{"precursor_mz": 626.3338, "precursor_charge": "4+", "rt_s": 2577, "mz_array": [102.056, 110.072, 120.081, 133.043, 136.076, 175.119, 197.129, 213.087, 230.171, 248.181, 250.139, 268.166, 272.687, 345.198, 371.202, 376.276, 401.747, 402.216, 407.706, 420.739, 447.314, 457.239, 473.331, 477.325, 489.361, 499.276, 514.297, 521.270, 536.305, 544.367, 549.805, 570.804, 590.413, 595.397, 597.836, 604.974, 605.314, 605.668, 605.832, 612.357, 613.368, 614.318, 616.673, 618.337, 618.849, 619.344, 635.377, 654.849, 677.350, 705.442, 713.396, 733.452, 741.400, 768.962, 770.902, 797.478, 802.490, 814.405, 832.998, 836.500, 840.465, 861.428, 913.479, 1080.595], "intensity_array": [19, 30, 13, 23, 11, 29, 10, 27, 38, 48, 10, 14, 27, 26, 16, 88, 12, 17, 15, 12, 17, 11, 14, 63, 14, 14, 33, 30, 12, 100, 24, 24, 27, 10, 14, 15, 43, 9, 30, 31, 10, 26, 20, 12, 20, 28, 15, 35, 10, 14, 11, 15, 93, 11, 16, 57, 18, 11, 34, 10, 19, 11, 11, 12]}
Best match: (+229.16)-DNFAHVQVSVVDC(+57.02)PDLTK(+229.16)
Match probability: 0.99
PTMs: a TMT 6/10/11-plex tag on the N-terminus, carbamidomethylation on C13 and a TMT 6/10/11-plex tag on K18; Formula: C104[13C]8H178N26[15N]2O34S; Explained intensity: 39%; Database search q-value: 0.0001; Neutral mass: 2501.306 Da; Stretches of unproven order: N2-A4
Fragment ions: 110.072 Imm-H, 120.081 Imm-F, 133.043 Imm-C(cam), 230.171 tag ion, 345.198 b1, 376.276 y1, 401.747 y5^2, 407.706 b5^2, 457.239 b6^2, 477.325 y2, 521.270 b7^2, 570.804 b8^2, 590.413 y3, 605.314 b9-H2O^2, 614.318 b9^2, 654.849 b10-H2O^2, 677.350 b4, 705.442 y4, 713.396 b11^2, 770.902 b12^2, 802.490 y5, 814.405 b5, 913.479 b6

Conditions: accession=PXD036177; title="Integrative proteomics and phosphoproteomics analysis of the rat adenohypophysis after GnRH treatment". Sample: Rattus norvegicus. Recorded for this sample: material: adenohypophysis; multiplexed conditions: negative control and GnRH (gonadorelin) treated. Proteins were digested with trypsin. MS instrument: Q Exactive HF | fragmentation: HCD.